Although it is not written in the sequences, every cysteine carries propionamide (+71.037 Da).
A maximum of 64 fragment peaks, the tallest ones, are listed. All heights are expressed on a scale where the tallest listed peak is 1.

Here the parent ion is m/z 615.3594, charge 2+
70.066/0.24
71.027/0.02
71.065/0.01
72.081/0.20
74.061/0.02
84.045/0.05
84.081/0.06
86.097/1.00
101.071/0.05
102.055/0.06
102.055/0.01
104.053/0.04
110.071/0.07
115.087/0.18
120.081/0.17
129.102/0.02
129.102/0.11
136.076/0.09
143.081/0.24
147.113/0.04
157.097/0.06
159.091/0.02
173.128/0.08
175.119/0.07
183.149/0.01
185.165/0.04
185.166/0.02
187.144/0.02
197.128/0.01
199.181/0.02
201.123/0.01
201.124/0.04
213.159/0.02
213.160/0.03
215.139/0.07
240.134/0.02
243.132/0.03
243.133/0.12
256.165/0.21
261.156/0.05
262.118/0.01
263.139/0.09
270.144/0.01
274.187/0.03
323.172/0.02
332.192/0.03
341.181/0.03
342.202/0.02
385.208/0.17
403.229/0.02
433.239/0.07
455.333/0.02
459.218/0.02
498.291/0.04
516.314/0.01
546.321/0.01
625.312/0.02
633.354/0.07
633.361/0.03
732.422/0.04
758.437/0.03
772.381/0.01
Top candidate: (carb)-VLELVSITANK
Reliability: 90%
Other candidates: -
Molecular formula: C54H96N14O18 | Calculated monoisotopic mass: 1228.7027 Da | Mass error: +1.3 ppm | Share of listed intensity explained: 66% | Bond coverage: 10 of 10 | Source protein: Serine hydroxymethyltransferase, mitochondrial (SHMT2, P34897) | Species: Homo sapiens | Precursor neutral mass: 1228.704 Da | Order taken from the database: none
Fragment matches: 72.081 -> immonium V, 74.061 -> immonium T, 84.045 -> immonium E-18, 84.081 -> immonium K-17, 86.097 -> immonium L/I, 102.055 -> immonium E, 115.087 -> a1, 129.102 -> y1-18, 143.081 -> b1, 147.113 -> y1, 173.128 -> SI-28 internal, 185.165 -> LV-28 internal, 187.144 -> IT-28 internal, 197.128 -> IT-18 internal, 201.123 -> SI internal, 213.159 -> LV internal, 215.139 -> IT internal, 243.133 -> LE internal, 256.165 -> b2, 261.156 -> y2, 332.192 -> y3, 342.202 -> ELV internal, 385.208 -> b3, 433.239 -> y4, 498.291 -> b4, 546.321 -> y5, 633.354 -> y6, 732.422 -> y7

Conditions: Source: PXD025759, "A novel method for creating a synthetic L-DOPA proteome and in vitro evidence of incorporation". The sample was taken from Homo sapiens. Sample conditions: strain: SH-SY5Y; material: cell lysate tryptic digest (pooled, untreated cells); treatment: none (unconverted control digest); dose: none. Digested with trypsin. The peptides were measured on Q Exactive.